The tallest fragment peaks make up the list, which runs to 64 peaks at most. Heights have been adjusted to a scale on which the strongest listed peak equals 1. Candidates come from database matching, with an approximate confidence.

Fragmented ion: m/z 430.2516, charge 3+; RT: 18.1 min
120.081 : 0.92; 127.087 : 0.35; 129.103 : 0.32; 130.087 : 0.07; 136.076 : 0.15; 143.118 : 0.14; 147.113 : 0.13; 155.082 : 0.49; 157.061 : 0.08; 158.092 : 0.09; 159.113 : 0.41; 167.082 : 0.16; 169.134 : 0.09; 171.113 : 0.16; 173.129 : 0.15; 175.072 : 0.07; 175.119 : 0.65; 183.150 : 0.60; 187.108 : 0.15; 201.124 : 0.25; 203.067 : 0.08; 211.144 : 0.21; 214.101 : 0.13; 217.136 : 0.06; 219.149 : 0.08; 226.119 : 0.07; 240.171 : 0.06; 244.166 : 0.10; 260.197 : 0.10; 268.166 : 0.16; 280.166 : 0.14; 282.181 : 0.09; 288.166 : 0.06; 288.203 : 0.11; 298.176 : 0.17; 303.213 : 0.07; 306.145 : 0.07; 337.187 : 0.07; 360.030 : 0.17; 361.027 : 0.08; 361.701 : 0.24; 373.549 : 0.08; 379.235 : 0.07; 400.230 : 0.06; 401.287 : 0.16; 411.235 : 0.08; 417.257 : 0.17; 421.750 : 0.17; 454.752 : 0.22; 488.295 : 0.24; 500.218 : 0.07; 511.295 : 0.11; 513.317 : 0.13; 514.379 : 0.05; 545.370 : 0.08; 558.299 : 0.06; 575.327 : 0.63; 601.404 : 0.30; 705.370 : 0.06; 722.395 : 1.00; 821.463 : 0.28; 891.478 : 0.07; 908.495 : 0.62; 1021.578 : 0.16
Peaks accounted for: y1+ 175.12 | y2+ 303.21 | y3+ 417.26 | y4+ 488.30 | y5+ 575.33 | y5++ 288.17 | y6+ 722.40 | y6++ 361.70 | y7+ 821.46 | y7++ 411.24 | y8+ 908.50 | y8++ 454.75 | y9+ 1021.58 | y9++ 511.30 | y10+++ 373.55 | b2+ 171.11 | b3+ 268.17 | y1-NH3+ 158.09 | y3-NH3+ 400.23 | y5-NH3+ 558.30 | y6-NH3+ 705.37 | y8-NH3+ 891.48 | a2+ 143.12 | a3+ 240.17 | GP-CO internal 127.09 | GP internal 155.08 | SV-CO internal 159.11 | LS-CO internal 173.13 | PL-CO internal 183.15 | SV internal 187.11 | LS internal 201.12 | PL internal 211.14 | PLS-H2O internal 280.17 | PLS internal 298.18 | FSA internal 306.15 | imm. F 120.08
Top hit: LGPLSVFSANKR
Reliability: high
Molecular formula: C58H97N17O16
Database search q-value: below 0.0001
Protein match: Rhophilin-2 (RHPN2, Q8IUC4)
Position in protein: 499-510
Precursor neutral mass: 1287.733 Da
Order not shown by the fragments: L1-G2

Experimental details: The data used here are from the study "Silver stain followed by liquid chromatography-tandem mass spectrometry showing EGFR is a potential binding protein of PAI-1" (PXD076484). The sample under study is from Homo sapiens. The sample: strain: Panc-1; material: pancreatic ductal adenocarcinoma cells; treatment: pull-down with bait Flag-PAI-1; extract: anti-Flag immunoprecipitate. Proteins were cut into peptides with trypsin. Fragmentation: HCD; instrument: Q Exactive Plus.